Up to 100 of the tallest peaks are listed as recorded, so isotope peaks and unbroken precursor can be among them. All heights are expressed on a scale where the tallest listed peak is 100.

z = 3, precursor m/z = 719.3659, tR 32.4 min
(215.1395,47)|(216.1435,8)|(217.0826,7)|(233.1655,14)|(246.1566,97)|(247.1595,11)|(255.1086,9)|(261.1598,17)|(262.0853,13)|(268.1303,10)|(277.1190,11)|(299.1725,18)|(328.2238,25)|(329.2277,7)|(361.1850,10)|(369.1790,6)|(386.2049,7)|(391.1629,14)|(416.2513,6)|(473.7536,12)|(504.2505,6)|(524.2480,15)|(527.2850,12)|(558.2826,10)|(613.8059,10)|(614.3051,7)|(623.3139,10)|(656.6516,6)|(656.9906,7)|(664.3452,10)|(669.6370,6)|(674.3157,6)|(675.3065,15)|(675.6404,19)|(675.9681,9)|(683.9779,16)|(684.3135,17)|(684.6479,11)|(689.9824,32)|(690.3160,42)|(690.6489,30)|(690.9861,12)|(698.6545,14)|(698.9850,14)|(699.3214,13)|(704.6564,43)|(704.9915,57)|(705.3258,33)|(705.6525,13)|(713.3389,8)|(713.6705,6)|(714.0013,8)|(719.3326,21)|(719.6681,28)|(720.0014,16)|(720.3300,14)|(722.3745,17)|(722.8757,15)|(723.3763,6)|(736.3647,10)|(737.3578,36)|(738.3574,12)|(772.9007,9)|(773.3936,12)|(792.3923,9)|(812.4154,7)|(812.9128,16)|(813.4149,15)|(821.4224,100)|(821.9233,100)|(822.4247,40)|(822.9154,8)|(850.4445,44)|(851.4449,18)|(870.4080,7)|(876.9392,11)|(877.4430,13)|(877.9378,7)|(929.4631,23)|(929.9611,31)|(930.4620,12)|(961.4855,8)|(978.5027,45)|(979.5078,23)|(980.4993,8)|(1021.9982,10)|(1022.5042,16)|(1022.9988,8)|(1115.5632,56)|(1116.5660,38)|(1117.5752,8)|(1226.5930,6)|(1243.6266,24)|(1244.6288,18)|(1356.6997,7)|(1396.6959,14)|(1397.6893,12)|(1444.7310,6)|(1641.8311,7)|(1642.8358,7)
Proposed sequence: LGQSEPTSLQHQLNVYDAR [0.99]
PTMs: none | Molecular formula: C92H146N28O32 | Cleavages seen: 16 of 18 | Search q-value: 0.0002 | From protein: transketolase (LOC113520342, A0A6J1X5I7) | Residues the ladder does not order: G2-Q3, A18-R19
Explained peaks: internal-SE 217.0826, y2 246.1566, y2 M+1 247.1595, b3 299.1725, y3 361.1850, y6 2+ 369.1790, b4 386.2049, y4 524.2480, internal-PTSLQ 527.2850, y9 2+ 558.2826, y10-NH3 2+ 613.8059, y10-NH3 2+ M+1 614.3051, y5 623.3139, internal-PTSLQH 664.3452, b7 713.3389, y12 2+ 722.3745, y12 2+ M+1 722.8757, y12 2+ M+2 723.3763, y6 737.3578, y6 M+1 738.3574, y13 2+ 772.9007, y14-H2O 2+ 812.4154, y14-NH3 2+ 812.9128, y14-NH3 2+ M+1 813.4149, y14 2+ 821.4224, y14 2+ M+1 821.9233, y14 2+ M+2 822.4247, y7 850.4445, y7 M+1 851.4449, y15-H2O 2+ 876.9392, y15-NH3 2+ 877.4430, y15-NH3 2+ M+1 877.9378, y16 2+ 929.4631, y16 2+ M+1 929.9611, y16 2+ M+2 930.4620, y8-NH3 961.4855, y8 978.5027, y8 M+1 979.5078, y18 2+ 1021.9982, y18 2+ M+1 1022.5042, y18 2+ M+2 1022.9988, y9 1115.5632, y9 M+1 1116.5660, y9 M+2 1117.5752, y10-NH3 1226.5930, y10 1243.6266, y10 M+1 1244.6288, y11 1356.6997, y14 1641.8311, y14 M+1 1642.8358

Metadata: Species: Galleria mellonella. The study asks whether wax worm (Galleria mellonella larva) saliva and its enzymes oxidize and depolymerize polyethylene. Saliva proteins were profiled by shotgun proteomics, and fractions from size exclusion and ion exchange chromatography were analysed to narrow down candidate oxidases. Experimental condition: material: saliva; time: larva; medium: beeswax. The peptides result from digestion with trypsin. Note that the instrument was Q Exactive HF.